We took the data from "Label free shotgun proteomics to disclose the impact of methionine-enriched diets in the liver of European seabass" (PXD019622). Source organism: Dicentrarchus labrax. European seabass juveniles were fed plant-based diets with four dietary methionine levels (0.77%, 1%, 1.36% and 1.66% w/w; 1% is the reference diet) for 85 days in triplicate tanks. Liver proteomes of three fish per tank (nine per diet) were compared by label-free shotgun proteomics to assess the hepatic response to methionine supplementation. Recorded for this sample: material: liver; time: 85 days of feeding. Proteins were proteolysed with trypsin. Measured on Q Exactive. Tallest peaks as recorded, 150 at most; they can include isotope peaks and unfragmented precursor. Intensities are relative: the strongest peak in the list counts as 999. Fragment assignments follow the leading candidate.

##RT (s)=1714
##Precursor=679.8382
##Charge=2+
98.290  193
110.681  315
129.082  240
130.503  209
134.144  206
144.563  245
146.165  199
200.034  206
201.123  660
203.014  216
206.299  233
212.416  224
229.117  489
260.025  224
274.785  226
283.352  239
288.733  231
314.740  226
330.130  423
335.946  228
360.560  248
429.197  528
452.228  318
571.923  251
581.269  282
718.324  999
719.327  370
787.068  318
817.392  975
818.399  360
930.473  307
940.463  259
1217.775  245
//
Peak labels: {"452.23": "y3 +NYR", "581.27": "y4 +E", "718.32": "y5 +H", "817.39": "y6 +V", "930.47": "y7 +I", "229.12": "b2 +VE", "429.20": "b4 +EA", "201.12": "a2", "330.13": "internal EEA", "719.33": "y5 isotope", "818.40": "y6 isotope"}
What it could be:
1. VEEAIVHENYR 0.99
Calculated mass: 1357.6626 Da; Precursor mass error: -0.6 ppm; Residues the ladder does not order: V1-E2, E3-A4, N9-R11